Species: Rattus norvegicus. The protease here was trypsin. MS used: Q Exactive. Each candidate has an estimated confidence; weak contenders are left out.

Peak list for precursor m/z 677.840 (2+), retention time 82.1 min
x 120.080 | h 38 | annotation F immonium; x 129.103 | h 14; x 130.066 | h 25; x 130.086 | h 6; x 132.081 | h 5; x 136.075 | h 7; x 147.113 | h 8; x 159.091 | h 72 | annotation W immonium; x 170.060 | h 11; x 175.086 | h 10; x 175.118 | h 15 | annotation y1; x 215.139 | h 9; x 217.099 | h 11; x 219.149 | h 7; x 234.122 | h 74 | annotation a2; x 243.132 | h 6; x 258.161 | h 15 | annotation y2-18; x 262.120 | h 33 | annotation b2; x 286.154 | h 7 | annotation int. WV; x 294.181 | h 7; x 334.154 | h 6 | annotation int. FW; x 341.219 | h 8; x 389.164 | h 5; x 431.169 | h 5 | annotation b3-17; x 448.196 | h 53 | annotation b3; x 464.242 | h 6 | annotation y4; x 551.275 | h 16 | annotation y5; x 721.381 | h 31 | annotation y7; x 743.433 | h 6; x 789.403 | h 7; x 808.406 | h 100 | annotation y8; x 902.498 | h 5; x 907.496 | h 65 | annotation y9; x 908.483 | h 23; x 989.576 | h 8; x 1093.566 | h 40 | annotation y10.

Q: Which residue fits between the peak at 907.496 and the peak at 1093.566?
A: That is a gap of 186.070, so it matches tryptophan (W) (residue mass 186.079).

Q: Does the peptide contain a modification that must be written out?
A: None.

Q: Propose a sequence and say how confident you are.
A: NFWVSGLSSTTR
Certainty: 99%
Other candidates: none in contention

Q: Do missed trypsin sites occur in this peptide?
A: Count: 0.

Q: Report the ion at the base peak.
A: What appears at m/z 808.406 is y8, namely the last 8 residues (SGLSSTTR), charge 1+.